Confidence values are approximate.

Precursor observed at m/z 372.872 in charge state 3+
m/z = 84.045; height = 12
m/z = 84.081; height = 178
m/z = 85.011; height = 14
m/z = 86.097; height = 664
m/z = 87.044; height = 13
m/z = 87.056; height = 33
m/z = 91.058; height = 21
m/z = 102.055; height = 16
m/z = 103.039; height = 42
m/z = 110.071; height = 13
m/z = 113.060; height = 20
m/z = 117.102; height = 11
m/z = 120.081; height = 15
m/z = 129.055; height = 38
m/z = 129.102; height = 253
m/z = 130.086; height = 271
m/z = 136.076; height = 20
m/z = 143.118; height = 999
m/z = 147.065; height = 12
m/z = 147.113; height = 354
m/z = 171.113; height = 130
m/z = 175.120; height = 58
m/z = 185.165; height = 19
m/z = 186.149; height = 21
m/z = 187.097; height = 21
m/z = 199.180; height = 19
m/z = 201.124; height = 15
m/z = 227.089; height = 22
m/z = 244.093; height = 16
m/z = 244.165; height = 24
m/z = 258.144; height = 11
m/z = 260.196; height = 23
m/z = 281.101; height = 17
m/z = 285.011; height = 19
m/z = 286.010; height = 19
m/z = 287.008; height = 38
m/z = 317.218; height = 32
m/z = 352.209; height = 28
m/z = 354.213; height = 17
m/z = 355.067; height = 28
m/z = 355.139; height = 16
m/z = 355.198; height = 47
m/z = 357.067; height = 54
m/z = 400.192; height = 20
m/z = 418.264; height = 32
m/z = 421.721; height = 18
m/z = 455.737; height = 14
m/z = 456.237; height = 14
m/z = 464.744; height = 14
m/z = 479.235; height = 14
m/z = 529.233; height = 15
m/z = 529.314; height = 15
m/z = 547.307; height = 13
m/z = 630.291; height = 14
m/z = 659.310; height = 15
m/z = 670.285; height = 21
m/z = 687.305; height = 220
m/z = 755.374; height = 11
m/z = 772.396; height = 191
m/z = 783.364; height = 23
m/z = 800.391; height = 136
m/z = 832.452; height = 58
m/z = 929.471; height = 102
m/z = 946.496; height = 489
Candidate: GLNERETGIK (99%)
Formula: C46H81N15O17 | Calculated mass: 1115.5935 Da | Matched intensity: 80% | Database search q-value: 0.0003 | Protein match: Elongation factor 3A (YEF3, P16521) | Residues: 254-263
Peaks accounted for: y1 (147.113), y2 (260.196), y3 (317.218), y4 (418.264), y5 (547.307), y6^2+ (352.209), y7 (832.452), y8 (946.496), b2 (171.113), b7 (800.391), y1-H2O (129.102), y1-NH3 (130.086), y4-NH3^2+ (201.124), y8-NH3 (929.471), y8-H2O^2+ (464.744), b7-NH3 (783.364), a2 (143.118), a7 (772.396), internal NE (244.093), internal NER (400.192), internal NERE (529.233), E-H2O immonium (84.045), K-NH3 immonium (84.081), L/I immonium (86.097), N immonium (87.056), E immonium (102.055)

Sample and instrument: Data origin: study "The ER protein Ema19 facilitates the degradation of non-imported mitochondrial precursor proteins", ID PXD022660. Organisms in this study: Chlamydomonas reinhardtii and Saccharomyces cerevisiae. Sample details: material: cell lysate; medium: full medium with 2% glucose; extract: GFP-Trap co-immunoprecipitation, on-bead tryptic digest. Enzyme used for proteolysis: trypsin. The mass spectrometer was Q Exactive HF. Where isotope peaks gave a fragment's charge, it was converted to its singly charged m/z.